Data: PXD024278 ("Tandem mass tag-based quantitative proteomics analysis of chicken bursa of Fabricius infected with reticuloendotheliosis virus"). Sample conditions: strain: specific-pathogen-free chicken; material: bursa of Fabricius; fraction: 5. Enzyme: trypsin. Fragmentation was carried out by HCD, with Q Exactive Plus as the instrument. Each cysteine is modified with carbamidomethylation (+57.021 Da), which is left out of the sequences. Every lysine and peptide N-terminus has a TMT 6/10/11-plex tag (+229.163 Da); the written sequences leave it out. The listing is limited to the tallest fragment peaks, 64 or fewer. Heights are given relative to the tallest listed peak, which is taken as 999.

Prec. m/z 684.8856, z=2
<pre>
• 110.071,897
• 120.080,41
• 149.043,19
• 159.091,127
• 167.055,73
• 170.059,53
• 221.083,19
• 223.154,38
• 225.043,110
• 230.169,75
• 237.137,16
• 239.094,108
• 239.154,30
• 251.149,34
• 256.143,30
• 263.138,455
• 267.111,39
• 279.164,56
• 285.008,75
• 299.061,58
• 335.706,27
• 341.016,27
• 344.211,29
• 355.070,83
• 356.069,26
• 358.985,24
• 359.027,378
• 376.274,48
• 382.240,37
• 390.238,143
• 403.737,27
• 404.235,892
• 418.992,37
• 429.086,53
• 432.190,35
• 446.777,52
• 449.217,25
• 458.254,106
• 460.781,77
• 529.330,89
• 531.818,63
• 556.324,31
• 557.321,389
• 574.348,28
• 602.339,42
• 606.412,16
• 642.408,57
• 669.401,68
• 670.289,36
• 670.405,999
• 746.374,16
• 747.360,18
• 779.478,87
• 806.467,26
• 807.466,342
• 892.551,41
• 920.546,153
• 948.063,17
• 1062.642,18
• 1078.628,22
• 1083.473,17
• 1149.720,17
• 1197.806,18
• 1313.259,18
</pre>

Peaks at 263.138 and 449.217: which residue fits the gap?
That is a gap of 186.079, so it matches tryptophan (W) (residue mass 186.079).

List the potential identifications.
NNVLHLWPF (99%)

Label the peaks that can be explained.
mz,ion
263.138,y2
449.217,y3
344.211,b1
458.254,b2
557.321,b3
670.405,b4
807.466,b5
404.235,b5++
920.546,b6
460.781,b6++
602.339,b8++
529.330,a3
642.408,a4
892.551,a6
223.154,int LH-CO
251.149,int LH
110.071,H immonium
120.080,F immonium
159.091,W immonium
230.169,tag ion

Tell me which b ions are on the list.
b1, b2, b3, b4, b5, b6 and b8.

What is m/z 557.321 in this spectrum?
m/z 557.321 is due to b3, that is, the first 3 residues (NNV), charge 1+.

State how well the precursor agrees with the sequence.
The theoretical value, m/z 684.8849, yields a relative error of +1.0 ppm.